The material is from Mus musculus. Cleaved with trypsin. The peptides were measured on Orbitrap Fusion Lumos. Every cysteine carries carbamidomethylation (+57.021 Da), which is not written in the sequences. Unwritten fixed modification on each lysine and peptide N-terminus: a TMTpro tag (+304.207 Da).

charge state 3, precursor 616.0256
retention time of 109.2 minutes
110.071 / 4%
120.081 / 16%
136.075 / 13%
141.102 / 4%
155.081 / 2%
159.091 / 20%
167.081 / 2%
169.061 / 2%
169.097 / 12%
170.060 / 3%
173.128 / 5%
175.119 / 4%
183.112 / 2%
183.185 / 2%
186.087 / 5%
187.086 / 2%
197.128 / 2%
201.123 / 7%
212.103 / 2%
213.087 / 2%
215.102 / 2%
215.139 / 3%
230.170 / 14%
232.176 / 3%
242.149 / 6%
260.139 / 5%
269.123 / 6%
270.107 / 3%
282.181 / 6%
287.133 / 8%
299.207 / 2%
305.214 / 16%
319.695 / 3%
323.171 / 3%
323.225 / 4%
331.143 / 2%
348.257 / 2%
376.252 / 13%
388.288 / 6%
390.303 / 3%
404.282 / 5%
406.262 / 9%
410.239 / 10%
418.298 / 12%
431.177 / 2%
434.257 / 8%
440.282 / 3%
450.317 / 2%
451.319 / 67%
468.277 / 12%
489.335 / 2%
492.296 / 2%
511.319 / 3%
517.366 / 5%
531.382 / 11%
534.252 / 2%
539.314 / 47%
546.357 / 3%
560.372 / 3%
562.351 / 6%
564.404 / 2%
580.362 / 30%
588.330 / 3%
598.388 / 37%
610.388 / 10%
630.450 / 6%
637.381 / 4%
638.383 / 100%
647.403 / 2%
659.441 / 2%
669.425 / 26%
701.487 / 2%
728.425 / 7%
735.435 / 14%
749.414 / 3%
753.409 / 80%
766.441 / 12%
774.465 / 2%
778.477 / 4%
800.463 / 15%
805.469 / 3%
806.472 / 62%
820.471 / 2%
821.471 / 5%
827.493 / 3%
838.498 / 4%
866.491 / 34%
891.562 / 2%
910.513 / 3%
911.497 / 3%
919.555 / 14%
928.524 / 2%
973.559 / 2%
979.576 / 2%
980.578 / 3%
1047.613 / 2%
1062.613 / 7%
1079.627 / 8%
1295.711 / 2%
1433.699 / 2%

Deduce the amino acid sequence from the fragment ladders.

The precursor has m/z 616.0256 and charge 3+, which gives a neutral mass of 1845.055 Da.

Reading the y ions from the C-terminus, with water plus a proton (19.018) as the start:
y1 451.319: +432.301 = K(+304.21)
y2 580.362: +129.043 = E
y3 766.441: +186.079 = W
y5 980.578: +214.137 = a gap that could be L/I + T
Interval from the last y ion to the full peptide (MH+): 865.48 = a gap that this step does not resolve

The b series is read from the N-terminus and starts from a proton (1.007):
b1 468.277: +467.270 = Y with the terminal +304.21
b2 539.314: +71.037 = A
b3 638.383: +99.069 = V
b4 753.409: +115.026 = D
b5 866.491: +113.082 = L/I
b6 979.576: +113.085 = L/I

Given the precursor mass, the b ion at 979.576 and the y ion at 766.441 break bonds that are 101.05 apart: T

Assigned peptide YAVDILTWEK, theoretical mass 1845.053 Da. The steps do not tell L from I, so the letters chosen there are not shown by the ladders.

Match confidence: 0.99
What each peak is:
immonium Y: 136.075
immonium W: 159.091
internal-LT-18: 197.128
internal-VD: 215.102
internal-LT: 215.139
tag ion: 305.214
a1: 440.282
y1: 451.319
b1: 468.277
a2: 511.319
b2: 539.314
y2-18: 562.351
y2: 580.362
a3: 610.388
b3: 638.383
y3-17: 749.414
b4: 753.409
y3: 766.441
a5: 838.498
b5: 866.491
b6: 979.576
y5: 980.578
b7-18: 1062.613